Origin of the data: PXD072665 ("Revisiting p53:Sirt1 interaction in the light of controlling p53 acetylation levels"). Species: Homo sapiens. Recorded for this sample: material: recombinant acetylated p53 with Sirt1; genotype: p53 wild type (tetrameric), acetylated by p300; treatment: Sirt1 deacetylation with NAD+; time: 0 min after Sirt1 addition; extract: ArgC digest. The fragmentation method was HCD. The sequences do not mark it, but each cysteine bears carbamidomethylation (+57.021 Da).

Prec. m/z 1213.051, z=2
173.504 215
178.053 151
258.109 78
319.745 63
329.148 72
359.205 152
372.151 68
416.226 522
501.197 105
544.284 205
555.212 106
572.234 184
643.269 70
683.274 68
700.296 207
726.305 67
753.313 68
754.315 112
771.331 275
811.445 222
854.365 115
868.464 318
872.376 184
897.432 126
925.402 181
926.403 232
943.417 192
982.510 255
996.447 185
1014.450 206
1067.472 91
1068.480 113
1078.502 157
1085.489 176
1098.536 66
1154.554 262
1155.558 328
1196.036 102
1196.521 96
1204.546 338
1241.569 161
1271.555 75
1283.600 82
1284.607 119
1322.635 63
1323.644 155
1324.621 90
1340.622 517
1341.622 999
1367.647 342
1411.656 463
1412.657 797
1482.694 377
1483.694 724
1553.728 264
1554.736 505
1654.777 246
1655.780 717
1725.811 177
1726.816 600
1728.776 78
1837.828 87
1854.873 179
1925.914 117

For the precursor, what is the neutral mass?
The value is 2424.087 Da, the product of (m/z − 1.00728) and 2.

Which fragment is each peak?
* 258.109 = internal EQ
* 329.148 = internal QEA
* 359.205 = y3
* 372.151 = b4
* 416.226 = y4
* 501.197 = b5
* 544.284 = y5
* 555.212 = b6-NH3
* 572.234 = b6
* 700.296 = b7
* 753.313 = b8-H2O
* 771.331 = b8
* 811.445 = y8
* 854.365 = b9-H2O
* 868.464 = y9
* 872.376 = b9
* 925.402 = b10-H2O
* 943.417 = b10
* 982.510 = y10
* 996.447 = b11-H2O
* 1014.450 = b11
* 1067.472 = b12-H2O
* 1068.480 = b12-H2O 13C
* 1085.489 = b12
* 1154.554 = y12
* 1155.558 = y12 13C
* 1204.546 = prec-NH3++
* 1271.555 = b14
* 1283.600 = y13
* 1284.607 = y13 13C
* 1340.622 = y14
* 1411.656 = y15
* 1412.657 = y15 13C
* 1482.694 = y16
* 1553.728 = y17
* 1654.777 = y18
* 1725.811 = y19

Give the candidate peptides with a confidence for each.
GGEQEAQATAAAGEGDNGPGLQGPSR
Confidence: 0.99